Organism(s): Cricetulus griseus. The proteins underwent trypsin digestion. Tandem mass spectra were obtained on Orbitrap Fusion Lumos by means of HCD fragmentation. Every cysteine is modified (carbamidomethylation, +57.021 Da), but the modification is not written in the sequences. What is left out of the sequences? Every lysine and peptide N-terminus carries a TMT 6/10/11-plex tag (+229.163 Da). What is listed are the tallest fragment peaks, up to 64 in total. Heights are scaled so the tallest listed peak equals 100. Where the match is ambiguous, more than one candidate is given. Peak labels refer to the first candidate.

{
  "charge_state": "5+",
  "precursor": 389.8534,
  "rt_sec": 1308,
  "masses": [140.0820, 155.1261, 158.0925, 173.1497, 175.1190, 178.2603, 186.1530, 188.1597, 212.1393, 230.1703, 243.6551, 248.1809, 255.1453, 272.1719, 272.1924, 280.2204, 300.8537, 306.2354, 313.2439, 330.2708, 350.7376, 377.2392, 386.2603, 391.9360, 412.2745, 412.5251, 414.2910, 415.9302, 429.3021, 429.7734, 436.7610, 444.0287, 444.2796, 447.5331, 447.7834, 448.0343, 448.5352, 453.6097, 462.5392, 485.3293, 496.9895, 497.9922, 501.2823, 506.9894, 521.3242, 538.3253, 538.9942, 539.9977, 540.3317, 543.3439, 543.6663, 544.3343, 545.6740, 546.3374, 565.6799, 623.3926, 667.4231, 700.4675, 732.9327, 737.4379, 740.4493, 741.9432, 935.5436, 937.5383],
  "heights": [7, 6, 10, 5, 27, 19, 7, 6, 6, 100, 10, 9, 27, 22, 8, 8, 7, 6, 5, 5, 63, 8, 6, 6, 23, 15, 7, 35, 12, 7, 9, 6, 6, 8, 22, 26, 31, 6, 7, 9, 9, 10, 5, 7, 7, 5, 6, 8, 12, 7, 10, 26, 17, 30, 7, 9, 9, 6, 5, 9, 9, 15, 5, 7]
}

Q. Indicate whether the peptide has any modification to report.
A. No reportable modification.

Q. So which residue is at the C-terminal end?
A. It is arginine (R).

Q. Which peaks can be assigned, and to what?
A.
y(1)-NH3	158.09
y(1)	175.12
intact tag	230.17
y(2)-NH3	255.15
y(2)	272.17
y(4)++	350.74
b(5)+++	415.93
y(6)++	436.76
y(8)+++	453.61
y(7)++	501.28
b(5)++	623.39
y(4)	700.47

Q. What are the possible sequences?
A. KKEGDAKPR
Est. probability: 0.99
Other candidates: none found

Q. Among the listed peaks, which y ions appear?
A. y1, y2, y4, y6, y7 and y8.

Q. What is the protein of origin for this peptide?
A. LRP chaperone MESD (Mesd, G3I9P1), residues 203 to 211.